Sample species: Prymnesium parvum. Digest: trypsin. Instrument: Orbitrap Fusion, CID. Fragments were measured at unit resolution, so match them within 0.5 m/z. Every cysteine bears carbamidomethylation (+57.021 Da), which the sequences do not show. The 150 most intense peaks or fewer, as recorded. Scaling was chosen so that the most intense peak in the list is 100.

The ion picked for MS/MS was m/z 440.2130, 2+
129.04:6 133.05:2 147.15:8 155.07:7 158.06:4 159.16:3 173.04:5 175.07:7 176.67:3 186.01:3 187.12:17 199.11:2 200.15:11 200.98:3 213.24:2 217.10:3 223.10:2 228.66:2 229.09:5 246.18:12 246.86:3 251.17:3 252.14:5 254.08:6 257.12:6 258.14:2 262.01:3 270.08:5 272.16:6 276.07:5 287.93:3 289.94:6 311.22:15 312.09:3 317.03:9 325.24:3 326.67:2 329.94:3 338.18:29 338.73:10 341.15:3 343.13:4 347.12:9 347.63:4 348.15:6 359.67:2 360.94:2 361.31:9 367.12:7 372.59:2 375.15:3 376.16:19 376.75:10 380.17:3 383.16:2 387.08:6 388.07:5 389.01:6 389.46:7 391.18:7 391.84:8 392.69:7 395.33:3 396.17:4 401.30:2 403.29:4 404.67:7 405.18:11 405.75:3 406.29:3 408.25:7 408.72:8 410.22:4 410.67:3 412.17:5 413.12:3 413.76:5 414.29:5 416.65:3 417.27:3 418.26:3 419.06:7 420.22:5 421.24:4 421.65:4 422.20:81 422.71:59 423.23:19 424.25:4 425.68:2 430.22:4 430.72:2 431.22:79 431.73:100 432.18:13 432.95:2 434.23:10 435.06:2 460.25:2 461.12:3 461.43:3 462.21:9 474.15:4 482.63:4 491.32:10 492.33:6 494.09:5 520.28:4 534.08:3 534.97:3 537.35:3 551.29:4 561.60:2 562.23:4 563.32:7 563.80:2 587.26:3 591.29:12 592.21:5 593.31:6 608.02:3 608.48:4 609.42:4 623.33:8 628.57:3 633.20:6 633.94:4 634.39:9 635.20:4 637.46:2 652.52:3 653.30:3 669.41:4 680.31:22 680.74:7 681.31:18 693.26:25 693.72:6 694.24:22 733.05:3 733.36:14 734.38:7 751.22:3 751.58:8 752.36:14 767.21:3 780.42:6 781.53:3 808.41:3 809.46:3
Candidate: AGAGSM(ox)IEK
Confidence: near certain
PTMs: oxidation on M6 | Formula: C35H62N10O14S | Monoisotopic mass: 878.4168 Da | Precursor mass error: -6.0 ppm | From protein: Cytosol aminopeptidase domain-containing protein (AB1Y20_015781, A0AB34K1E9)
Ions assigned:
mz,ion
147.15,y1
200.15,b3
257.12,b4
376.16,y7++
431.22,prec-H2O++
491.32,b6
680.31,y6
733.36,b8
751.58,y7